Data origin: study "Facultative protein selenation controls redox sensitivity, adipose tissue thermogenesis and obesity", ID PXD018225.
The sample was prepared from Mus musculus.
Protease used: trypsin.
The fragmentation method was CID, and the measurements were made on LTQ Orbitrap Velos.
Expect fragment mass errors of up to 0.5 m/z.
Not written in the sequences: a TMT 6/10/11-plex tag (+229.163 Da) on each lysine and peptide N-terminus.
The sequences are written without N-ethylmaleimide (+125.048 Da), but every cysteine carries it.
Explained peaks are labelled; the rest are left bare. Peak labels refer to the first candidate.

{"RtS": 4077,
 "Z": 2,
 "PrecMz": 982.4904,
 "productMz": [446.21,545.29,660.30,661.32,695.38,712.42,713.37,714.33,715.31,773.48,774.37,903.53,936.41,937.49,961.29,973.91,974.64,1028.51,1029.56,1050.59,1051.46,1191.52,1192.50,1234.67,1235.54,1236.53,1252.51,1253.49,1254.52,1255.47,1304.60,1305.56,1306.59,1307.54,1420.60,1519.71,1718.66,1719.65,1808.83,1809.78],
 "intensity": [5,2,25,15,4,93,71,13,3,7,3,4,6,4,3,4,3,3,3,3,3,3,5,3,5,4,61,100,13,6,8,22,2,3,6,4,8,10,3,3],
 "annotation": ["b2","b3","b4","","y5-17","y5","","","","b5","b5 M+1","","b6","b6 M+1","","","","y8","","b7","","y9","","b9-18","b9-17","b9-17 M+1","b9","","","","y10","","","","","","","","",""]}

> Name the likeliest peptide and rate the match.
SEVDLYNSDPLVCR, firm, 99%

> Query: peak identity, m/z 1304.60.
m/z 1304.60, ion y10, the last 10 residues (LYNSDPLVCR), charge 1+.

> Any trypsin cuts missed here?
It has none.

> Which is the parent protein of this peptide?
Monoglyceride lipase (Mgll, O35678), residues 189 to 202.